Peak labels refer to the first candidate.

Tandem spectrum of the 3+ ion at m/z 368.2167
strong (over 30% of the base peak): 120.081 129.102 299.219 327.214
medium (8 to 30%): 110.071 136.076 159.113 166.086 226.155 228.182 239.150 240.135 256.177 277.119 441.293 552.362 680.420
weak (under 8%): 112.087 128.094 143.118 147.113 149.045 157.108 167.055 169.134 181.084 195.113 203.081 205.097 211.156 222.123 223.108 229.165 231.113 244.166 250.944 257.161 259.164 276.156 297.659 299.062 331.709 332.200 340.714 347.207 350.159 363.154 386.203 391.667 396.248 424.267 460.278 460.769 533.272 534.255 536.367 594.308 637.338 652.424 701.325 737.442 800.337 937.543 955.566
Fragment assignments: 166.086 = y1, 256.177 = b2, 327.214 = b3, 424.267 = b4, 552.362 = b5, 680.420 = b6, 340.714 = b6++, 277.119 = y2-H2O, 533.272 = y4-H2O, 534.255 = y4-NH3, 239.150 = b2-NH3, 120.081 = b2-NH3++, 331.709 = b6-H2O++, 332.200 = b6-NH3++, 396.248 = b7-NH3++, 460.278 = b8-H2O++, 460.769 = b8-NH3++, 228.182 = a2, 299.219 = a3, 652.424 = a6, 226.155 = PK internal, 229.165 = KQ-CO internal, 257.161 = KQ internal, 386.203 = QKE internal, 112.087 = imm(R-NH3)
Top hit: RVAPKQKEF
Confidence: 0.99
Other candidates: none found
Formula: C50H83N15O13
Calculated mass: 1101.6295 Da
Error: -1.1 ppm
Share of listed intensity explained: 57%
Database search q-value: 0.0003
Species: Homo sapiens

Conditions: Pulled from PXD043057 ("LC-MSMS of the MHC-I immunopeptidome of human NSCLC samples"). Biological source: Homo sapiens. Conditions of this sample: material: lung tumor tissue; clinical group: non-small cell lung carcinoma; extract: MHC class I immunoprecipitation (W6/32), eluted peptides. A protease was not used on the sample before the peptides were measured. Instrument: orbitrap.